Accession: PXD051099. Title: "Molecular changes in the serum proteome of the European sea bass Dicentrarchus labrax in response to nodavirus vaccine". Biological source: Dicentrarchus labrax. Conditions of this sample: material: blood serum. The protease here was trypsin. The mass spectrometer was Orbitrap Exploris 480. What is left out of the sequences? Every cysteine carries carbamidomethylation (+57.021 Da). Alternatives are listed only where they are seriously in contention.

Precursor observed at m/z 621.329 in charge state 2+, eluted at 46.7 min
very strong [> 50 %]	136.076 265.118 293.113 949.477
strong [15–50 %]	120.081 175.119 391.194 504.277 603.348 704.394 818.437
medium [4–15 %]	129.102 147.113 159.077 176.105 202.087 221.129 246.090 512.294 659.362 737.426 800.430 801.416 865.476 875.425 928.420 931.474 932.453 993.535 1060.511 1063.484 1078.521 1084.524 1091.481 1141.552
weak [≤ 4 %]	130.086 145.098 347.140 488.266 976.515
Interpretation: FTQQYNSLLK, probability 0.90
Molecular formula: C57H88N14O17; Share of listed intensity explained: 28%; Backbone bonds with an ion: 4 of 9; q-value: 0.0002; Protein's organism: Dicentrarchus labrax; Residues whose order the peaks leave open: F1-T2, Y5-L9
Peak labels: 120.081 (F immonium), 129.102 (y1-18), 130.086 (y1-17), 136.076 (Y immonium), 147.113 (y1), 221.129 (a2), 488.266 (y8-18^2), 737.426 (y6), 865.476 (y7), 976.515 (y8-17), 993.535 (y8), 1078.521 (b9-17)